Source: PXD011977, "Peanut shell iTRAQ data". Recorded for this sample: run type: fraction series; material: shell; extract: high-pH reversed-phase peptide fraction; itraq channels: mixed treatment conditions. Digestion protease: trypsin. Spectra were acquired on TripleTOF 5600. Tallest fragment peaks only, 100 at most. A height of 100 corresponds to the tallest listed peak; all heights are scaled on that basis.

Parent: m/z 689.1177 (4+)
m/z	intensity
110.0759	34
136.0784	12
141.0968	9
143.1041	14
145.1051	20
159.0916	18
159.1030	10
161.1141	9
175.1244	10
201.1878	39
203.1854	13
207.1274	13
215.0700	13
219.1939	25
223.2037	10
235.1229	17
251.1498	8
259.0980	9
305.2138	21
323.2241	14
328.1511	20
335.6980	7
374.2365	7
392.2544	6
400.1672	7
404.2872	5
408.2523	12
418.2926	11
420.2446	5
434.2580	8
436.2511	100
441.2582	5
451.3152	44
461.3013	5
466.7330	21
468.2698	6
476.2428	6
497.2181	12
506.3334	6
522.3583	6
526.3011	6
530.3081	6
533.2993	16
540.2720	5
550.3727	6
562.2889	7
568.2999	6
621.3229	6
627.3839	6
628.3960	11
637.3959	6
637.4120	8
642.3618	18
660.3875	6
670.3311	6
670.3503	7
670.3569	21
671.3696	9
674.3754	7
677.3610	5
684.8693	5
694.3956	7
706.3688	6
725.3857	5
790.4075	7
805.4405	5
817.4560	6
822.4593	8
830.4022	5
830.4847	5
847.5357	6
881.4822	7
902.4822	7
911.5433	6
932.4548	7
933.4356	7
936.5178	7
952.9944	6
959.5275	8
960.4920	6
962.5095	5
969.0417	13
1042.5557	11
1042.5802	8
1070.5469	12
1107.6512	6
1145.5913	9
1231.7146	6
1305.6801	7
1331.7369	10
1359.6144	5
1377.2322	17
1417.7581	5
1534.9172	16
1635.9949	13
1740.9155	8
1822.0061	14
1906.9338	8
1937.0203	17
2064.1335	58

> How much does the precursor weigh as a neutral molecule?
Result 2752.442 Da; calc: (m/z − 1.00728) × 4.

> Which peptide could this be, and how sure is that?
{"[iTRAQ8plex]-MPHFDWTGTLRPYPISVK[iTRAQ8plex]": "near certain"}

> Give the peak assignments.
436.2511 is b1, 451.3152 is y1, 670.3569 is b3, 466.7330 is b5^2, 159.0916 is imm(W), 642.3618 is a3, 1534.9172 is y11, 533.2993 is b2, 1635.9949 is y12, 969.0417 is y14^2, 408.2523 is a1, 136.0784 is imm(Y), 1042.5802 is y15^2, 1906.9338 is b13, 637.4120 is y3, 932.4548 is b5, 1107.6512 is y7, 911.5433 is y13^2, 847.5357 is y5, 550.3727 is y2, 706.3688 is b15^3, 530.3081 is LRPY internal, 1359.6144 is b9-H2O, 684.8693 is parent-NH3^4

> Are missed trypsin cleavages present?
Missed cleavages: none.

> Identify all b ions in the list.
b1, b2, b3, b5, b13 and b15.

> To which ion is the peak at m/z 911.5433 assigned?
The peak at m/z 911.5433 is the ion y13^2, which here means the last 13 residues (WTGTLRPYPISVK), charge 2+.

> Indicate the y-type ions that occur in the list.
y1, y2, y3, y5, y7, y11, y12, y13, y14 and y15.